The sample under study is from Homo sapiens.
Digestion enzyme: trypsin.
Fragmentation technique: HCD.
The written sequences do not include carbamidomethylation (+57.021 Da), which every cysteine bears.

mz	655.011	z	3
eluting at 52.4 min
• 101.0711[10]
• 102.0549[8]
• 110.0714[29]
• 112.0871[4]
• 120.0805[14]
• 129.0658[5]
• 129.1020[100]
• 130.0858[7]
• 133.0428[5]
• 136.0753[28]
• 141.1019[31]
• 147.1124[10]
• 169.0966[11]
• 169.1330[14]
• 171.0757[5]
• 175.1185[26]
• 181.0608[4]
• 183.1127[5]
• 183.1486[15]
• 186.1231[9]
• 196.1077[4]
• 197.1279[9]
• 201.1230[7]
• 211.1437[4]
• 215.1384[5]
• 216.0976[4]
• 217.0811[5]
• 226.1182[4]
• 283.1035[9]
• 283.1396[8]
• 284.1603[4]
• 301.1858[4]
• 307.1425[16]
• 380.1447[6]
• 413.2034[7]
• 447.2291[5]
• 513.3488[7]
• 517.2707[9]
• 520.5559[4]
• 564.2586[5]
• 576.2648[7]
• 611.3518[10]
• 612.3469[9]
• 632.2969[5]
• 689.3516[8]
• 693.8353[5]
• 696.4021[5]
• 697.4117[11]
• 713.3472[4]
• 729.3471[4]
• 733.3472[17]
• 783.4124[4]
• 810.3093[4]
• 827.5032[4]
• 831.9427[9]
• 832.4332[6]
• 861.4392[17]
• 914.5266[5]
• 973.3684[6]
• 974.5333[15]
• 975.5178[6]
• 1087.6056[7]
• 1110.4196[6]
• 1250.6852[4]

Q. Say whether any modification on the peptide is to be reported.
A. No reportable modification.

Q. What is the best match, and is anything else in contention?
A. DGKPVSEYIIKTDENVR
Estimated confidence: 0.99

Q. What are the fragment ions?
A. 136.0753 imm. Y, 175.1185 y1, 861.4392 y7, 733.3472 y6, 974.5333 y8, 831.9427 y14++, 517.2707 y4, 283.1396 b3-H2O, 689.3516 int(PVSEYI), 102.0549 imm. E, 1087.6056 y9, 413.2034 int(PVSE), 576.2648 int(PVSEY), 380.1447 int(SEY), 632.2969 y5, 783.4124 y13++, 713.3472 b7, 1250.6852 y10, 112.0871 imm. R-NH3, 284.1603 int(PVS)

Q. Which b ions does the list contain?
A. b7.

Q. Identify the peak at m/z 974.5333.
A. Peak at m/z 974.5333, assigned y8: the last 8 residues (IKTDENVR), charge 1+.

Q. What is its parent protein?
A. Biorientation of chromosomes in cell division protein 1-like 1 (BOD1L1, Q8NFC6), residues 805 to 821.

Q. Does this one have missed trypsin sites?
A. No cut occurred after K11, so the count is 1.